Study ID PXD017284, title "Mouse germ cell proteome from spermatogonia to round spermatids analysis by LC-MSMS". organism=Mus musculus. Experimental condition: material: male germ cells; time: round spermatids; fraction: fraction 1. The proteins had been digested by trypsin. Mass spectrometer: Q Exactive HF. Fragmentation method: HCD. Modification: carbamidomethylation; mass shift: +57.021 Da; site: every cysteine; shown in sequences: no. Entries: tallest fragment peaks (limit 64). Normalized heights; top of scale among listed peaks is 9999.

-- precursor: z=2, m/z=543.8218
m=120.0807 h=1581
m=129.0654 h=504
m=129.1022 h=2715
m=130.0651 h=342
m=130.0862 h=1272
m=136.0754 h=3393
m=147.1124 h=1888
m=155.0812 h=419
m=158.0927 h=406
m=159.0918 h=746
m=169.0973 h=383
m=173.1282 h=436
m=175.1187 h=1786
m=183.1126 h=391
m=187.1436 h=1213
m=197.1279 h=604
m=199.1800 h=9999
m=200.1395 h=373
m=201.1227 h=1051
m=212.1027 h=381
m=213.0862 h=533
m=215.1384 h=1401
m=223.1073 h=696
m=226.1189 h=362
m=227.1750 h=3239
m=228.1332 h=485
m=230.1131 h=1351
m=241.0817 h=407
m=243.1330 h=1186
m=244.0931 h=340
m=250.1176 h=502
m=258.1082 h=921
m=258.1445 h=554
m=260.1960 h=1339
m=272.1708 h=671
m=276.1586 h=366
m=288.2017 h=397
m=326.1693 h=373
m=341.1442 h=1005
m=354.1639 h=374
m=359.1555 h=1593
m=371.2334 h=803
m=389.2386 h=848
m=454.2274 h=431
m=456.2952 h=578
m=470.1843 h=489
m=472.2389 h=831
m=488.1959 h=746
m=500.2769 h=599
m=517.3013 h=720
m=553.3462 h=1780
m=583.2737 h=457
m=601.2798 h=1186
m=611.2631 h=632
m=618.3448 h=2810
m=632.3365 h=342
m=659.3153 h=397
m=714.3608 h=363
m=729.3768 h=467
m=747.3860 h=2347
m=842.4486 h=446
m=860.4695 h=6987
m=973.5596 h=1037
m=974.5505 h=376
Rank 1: IILETQELK (confidence 0.99)
Elemental formula: C49H87N11O16
Monoisotopic mass: 1085.6332 Da
Share of listed intensity explained: 61%
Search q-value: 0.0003
Protein match: Coiled-coil domain-containing protein 73 (Ccdc73, Q8CDM4)
Position in protein: 59-67
Observed mass: 1085.629 Da
Order not fixed by the main ion series: none
Identified fragments: 129.1022 y1-H2O+ | 130.0862 y1-NH3+ | 147.1124 y1+ | 199.1800 a2+ | 212.1027 int TQ-H2O | 215.1384 int LE-CO | 227.1750 b2+ | 230.1131 int TQ | 243.1330 int LE | 258.1082 int QE | 260.1960 y2+ | 341.1442 int ETQ-H2O | 359.1555 int ETQ | 389.2386 y3+ | 472.2389 int LETQ | 488.1959 int ETQE | 517.3013 y4+ | 618.3448 y5+ | 729.3768 y6-H2O+ | 747.3860 y6+ | 860.4695 y7+ | 973.5596 y8+